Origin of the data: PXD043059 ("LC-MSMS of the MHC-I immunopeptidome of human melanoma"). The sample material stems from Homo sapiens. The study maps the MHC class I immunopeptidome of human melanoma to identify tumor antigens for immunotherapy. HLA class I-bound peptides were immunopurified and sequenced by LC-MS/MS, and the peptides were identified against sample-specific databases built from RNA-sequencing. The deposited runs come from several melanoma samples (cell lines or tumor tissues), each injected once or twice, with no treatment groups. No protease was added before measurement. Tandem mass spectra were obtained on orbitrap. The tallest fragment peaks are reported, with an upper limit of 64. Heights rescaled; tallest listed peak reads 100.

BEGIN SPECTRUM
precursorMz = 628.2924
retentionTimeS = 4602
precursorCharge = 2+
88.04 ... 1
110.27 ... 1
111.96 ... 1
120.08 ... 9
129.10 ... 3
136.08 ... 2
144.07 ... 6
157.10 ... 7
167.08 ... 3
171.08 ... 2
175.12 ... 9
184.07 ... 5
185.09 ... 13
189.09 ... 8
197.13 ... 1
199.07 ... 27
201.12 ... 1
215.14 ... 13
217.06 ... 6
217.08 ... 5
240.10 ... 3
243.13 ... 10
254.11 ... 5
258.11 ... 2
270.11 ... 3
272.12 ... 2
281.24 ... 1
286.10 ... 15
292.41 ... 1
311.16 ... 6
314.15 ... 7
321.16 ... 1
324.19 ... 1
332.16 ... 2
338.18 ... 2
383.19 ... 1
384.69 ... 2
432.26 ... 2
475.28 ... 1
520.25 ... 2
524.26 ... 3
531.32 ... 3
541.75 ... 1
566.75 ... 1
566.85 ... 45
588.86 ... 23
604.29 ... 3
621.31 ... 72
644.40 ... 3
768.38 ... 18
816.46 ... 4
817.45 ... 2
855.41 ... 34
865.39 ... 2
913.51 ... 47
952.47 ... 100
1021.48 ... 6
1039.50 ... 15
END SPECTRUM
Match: DTSPSFPWYR - 0.99
Modifications: none; Calculated monoisotopic mass: 1254.5669 Da; Error: +2.6 ppm; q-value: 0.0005; Protein: DNA mismatch repair protein Mlh3 (MLH3, Q9UHC1); Neutral mass: 1254.570 Da
Labelled peaks: 88.04: a1 | 120.08: immonium F | 136.08: immonium Y | 157.10: int SP-CO | 167.08: int SP-H2O | 175.12: y1 | 185.09: int SP | 189.09: a2 | 199.07: b2-H2O | 217.08: b2 | 254.11: int SPS-H2O | 272.12: int SPS | 286.10: b3-H2O | 314.15: int PSF-H2O | 321.16: y2-NH3 | 332.16: int PSF | 338.18: y2 | 384.69: y5 2+ | 520.25: y8 2+ | 524.26: y3 | 604.29: y4-NH3 | 621.31: y4 | 768.38: y5 | 855.41: y6 | 952.47: y7 | 1021.48: y8-H2O | 1039.50: y8
Another precursor seems to contribute: EIVPGDIVSIGR (2+), giving 243.13: b2 | 432.26: y4 | 531.32: y5 | 816.46: y8 | 913.51: y9